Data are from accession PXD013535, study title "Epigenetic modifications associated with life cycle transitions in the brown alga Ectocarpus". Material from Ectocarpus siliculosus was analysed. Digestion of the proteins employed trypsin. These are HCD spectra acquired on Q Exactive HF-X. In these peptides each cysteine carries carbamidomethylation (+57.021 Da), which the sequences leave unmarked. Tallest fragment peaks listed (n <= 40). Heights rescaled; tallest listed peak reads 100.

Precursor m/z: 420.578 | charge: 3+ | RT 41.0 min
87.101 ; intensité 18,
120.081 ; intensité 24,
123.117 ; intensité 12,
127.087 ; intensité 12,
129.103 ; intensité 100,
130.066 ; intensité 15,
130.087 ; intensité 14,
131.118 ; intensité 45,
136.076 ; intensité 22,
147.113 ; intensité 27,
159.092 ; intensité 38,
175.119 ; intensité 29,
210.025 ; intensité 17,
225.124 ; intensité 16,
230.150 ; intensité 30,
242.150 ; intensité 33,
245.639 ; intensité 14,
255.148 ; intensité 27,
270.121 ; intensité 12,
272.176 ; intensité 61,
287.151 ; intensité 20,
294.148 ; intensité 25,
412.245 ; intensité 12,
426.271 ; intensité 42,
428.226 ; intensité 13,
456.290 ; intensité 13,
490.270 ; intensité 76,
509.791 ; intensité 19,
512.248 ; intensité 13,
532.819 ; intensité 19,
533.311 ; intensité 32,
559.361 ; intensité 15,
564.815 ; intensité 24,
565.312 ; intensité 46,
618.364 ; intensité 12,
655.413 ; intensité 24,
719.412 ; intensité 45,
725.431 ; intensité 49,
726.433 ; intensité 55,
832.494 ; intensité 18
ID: IQWITKPVM(+15.99)K
ID confidence: 99%
Modifications: oxidation on M9; Formula: C59H98N14O14S; Bonds covered: 7 of 9; Protein: Ribosomal protein L15 (Esi_0005_0174, D8LNT0); Protein positions: 148-157; Species: Ectocarpus siliculosus; Neutral mass: 1258.712 Da; Order not shown by the fragments: I1-Q2, P7-V8
Annotated peaks: 129.103: y1-18, 130.087: y1-17, 147.113: y1, 159.092: imm W, 225.124: b2-17, 230.150: y2-64, 242.150: b2, 245.639: y4(2+), 294.148: y2, 426.271: y4-64, 428.226: b3, 490.270: y4, 509.791: y8(2+), 564.815: y9-18(2+), 565.312: y9-17(2+), 618.364: y5, 655.413: y6-64, 719.412: y6, 832.494: y7